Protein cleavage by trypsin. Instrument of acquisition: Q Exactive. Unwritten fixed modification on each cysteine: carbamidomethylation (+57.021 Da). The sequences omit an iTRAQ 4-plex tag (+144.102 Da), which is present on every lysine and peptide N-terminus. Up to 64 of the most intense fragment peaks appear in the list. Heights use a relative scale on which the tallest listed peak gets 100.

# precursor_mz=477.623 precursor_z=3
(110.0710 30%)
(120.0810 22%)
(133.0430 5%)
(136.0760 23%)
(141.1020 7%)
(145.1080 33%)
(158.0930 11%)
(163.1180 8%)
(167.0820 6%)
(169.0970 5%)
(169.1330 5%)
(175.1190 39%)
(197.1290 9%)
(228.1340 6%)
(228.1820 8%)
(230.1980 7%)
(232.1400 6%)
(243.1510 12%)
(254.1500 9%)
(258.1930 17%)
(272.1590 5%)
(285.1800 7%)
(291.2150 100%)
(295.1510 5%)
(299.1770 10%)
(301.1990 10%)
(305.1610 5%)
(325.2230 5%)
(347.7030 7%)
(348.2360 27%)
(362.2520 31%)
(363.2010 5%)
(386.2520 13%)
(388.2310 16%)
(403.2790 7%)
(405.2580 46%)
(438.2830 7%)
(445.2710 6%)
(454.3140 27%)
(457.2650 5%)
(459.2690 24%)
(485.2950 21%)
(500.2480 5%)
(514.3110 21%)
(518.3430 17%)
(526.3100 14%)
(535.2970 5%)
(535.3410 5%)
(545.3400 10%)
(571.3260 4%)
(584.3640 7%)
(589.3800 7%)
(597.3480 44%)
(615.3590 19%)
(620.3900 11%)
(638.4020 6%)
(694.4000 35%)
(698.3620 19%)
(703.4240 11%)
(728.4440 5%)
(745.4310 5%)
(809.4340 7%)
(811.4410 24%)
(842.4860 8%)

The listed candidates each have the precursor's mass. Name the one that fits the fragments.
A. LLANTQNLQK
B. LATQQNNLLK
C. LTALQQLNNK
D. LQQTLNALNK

D
b and y ions matched: 2 for A, 2 for B, 3 for C and 11 for D.

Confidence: very strong
Ion assignments: y(1)+ at 291.22, y(2)+ at 405.26, y(3)+ at 518.34, y(4)+ at 589.38, y(5)+ at 703.42, b(1)+ at 258.19, b(2)+ at 386.25, b(3)+ at 514.31, b(4)+ at 615.36, b(5)+ at 728.44, b(6)+ at 842.49, y(2)-NH3+ at 388.23, b(4)-H2O+ at 597.35, a(1)+ at 230.20, whole tag at 145.11